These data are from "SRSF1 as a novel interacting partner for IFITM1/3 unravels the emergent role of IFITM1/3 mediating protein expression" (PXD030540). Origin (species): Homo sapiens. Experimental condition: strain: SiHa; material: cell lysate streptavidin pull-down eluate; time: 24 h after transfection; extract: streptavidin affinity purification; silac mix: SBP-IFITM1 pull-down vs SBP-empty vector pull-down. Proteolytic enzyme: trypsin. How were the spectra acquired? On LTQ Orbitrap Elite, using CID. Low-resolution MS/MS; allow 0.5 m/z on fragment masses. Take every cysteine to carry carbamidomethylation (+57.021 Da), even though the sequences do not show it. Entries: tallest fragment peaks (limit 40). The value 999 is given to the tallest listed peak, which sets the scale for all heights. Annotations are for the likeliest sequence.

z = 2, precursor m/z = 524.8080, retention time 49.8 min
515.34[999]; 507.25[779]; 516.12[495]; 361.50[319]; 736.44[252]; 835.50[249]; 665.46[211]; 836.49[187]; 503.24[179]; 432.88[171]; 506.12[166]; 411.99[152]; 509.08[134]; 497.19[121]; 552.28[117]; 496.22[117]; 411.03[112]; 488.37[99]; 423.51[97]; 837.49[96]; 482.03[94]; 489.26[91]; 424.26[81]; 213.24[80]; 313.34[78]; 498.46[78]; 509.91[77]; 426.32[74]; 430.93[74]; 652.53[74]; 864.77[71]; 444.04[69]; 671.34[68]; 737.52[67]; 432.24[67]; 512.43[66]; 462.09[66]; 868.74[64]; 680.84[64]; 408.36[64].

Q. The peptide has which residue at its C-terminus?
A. Arginine, written R.

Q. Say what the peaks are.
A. parent-H2O++ = 515.34; y6+ = 736.44; y5+ = 665.46; y7++ = 432.88; b5+ = 497.19; y4+ = 552.28; y3+ = 423.51; b3+ = 313.34; b8+ = 868.74

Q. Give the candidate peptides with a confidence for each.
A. ALQALEELR(+6)
Chance of being right: 99%

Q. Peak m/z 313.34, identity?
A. The annotation at m/z 313.34 is b3+, which stands for the first 3 residues (ALQ), charge 1+.

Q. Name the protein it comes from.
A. Plectin (PLEC, Q15149), residues 1671 to 1679.